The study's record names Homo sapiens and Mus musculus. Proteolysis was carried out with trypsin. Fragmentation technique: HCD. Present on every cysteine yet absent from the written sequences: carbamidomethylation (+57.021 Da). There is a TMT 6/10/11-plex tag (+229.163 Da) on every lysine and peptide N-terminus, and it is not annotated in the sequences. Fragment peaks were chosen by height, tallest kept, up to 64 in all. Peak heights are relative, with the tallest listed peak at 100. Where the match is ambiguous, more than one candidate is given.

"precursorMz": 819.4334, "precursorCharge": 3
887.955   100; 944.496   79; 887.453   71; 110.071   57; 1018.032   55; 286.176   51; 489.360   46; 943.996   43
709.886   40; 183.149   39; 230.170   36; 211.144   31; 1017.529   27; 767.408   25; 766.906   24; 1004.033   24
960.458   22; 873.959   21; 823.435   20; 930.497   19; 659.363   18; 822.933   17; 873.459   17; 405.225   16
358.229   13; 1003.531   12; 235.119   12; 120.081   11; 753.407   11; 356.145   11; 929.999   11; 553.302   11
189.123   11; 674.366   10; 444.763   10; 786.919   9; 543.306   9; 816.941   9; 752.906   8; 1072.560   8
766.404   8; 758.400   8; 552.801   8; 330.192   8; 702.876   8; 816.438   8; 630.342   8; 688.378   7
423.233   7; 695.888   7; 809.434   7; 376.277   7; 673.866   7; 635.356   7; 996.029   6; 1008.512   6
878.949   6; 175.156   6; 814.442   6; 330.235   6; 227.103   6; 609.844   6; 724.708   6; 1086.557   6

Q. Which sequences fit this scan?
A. QGGASQSDKTPEELFHPLG - 99%

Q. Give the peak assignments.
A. 189.12 = y2; 286.18 = y3; 423.23 = y4; 358.23 = b1; 543.31 = b4; 630.34 = b5; 758.40 = b6; 960.46 = b8; 659.36 = b9++; 709.89 = b10++; 822.93 = b12++; 887.45 = b13++; 944.00 = b14++; 1017.53 = b15++; 405.23 = y4-H2O; 878.95 = b13-NH3++; 330.24 = a1; 356.15 = internal PEE; 688.38 = internal QSDK; 110.07 = imm(H); 120.08 = imm(F); 230.17 = cleaved tag; 823.44 = b12++ 13C; 887.96 = b13++ 13C; 944.50 = b14++ 13C; 1018.03 = b15++ 13C

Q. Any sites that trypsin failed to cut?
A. Missed sites: 1, after K9.

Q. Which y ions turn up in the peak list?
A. y2, y3 and y4.